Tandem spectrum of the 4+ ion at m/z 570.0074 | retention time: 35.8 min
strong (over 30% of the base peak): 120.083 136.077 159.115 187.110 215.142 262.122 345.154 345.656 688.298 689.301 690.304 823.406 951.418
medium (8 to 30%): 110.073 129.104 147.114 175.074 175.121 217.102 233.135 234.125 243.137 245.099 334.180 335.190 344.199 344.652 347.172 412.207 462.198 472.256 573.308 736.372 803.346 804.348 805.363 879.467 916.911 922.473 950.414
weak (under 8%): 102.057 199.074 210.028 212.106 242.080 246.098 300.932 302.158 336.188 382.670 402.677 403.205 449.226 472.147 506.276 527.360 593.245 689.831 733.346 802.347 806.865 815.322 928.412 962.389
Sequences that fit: {"IEDSGYM[Oxidation]SHDGFVSYTHTSK": 0.99}
PTMs: oxidation on M7
Mass error: +13.7 ppm
Share of listed intensity explained: 34%
Backbone bonds with an ion: 11 of 19
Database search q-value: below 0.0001
Neutral mass: 2276.000 Da
Residues whose order the peaks leave open: I1-E2, D3-S4, G5-Y6, H9-F12, H17-S19
Ions assigned:
  147.11 y1
  472.26 y4
  573.31 y5
  736.37 y6
  823.41 y7
  412.21 y7++
  922.47 y8
  689.83 y12++
  733.35 y13++
  806.87 y14++
  916.91 y16++
  243.14 b2
  129.10 y1-H2O
  403.21 y7-H2O++
  951.42 y17-H2O++
  215.14 a2
  334.18 int(FVS)
  102.06 imm(E)
  110.07 imm(H)
  120.08 imm(F)
  136.08 imm(Y)

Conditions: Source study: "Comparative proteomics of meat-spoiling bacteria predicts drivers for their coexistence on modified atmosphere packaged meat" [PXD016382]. Proteolysis was carried out with trypsin. Spectra were acquired by HCD fragmentation; the instrument was Q Exactive HF-X.